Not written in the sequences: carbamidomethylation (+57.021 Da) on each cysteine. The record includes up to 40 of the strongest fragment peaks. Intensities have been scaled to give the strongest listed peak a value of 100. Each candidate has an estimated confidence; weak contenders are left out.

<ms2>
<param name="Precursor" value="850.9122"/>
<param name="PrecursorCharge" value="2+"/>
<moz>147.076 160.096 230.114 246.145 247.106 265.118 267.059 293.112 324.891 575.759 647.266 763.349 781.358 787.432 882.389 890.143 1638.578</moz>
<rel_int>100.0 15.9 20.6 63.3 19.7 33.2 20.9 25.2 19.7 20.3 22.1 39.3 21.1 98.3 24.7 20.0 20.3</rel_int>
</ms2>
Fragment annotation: [(147.076, "y1+"), (230.114, "internal TQ"), (246.145, "y2+"), (265.118, "a2+"), (293.112, "b2+"), (575.759, "b10-H2O++"), (763.349, "b6-H2O+"), (781.358, "b6+"), (882.389, "b7+")]
Candidate peptides: {"EYTCKVTQGTTSVVQ": "probable, 90%"}
Modifications: only the fixed ones
Molecular formula: C71H117N19O27S
Calculated monoisotopic mass: 1699.8087 Da
Error: +0.7 ppm
Specificity: one end was not made by the enzyme
Order not fixed by the main ion series: E1-Y2, T3-V6, Q8-V13

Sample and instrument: Organisms in this study: Homo sapiens and Mus musculus. The digesting enzyme was trypsin. Run on Orbitrap Fusion Lumos. Fragments with a clear isotope pattern were recalculated as singly charged ions.